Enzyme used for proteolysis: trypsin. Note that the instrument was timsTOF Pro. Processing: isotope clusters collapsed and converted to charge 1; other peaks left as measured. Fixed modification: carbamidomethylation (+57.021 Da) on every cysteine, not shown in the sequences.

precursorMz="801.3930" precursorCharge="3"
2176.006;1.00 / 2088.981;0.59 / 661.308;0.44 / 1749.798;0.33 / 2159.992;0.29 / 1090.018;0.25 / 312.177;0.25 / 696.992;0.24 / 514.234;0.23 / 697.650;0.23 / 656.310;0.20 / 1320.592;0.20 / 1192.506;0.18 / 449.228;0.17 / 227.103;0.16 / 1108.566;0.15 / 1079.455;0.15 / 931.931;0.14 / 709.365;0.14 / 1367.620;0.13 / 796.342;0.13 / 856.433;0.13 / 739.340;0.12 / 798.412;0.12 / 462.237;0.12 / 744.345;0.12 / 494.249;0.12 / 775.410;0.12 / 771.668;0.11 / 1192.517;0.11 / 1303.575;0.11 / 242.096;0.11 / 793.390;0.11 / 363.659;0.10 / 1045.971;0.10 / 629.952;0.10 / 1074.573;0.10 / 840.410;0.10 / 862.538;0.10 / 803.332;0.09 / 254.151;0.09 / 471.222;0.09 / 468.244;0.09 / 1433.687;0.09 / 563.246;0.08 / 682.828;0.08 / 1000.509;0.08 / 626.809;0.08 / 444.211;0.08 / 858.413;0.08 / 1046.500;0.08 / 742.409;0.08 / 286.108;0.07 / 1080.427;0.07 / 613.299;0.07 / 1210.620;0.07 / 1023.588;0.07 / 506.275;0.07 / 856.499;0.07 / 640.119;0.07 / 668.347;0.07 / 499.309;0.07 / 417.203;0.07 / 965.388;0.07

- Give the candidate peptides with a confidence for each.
  - LISPELANMIQIDSSEFSDHR, 99%

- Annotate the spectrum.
  - 312.177: y2
- 444.211: internal QIDS
- 514.234: y4
- 656.310: internal PELANM
- 661.308: y5
- 696.992: y18^3
- 931.931: y16^2
- 1079.455: y9
- 1192.517: y10
- 1303.575: y11-17
- 1320.592: y11
- 1433.687: y12
- 1749.798: y15
- 2088.981: y18
- 2176.006: y19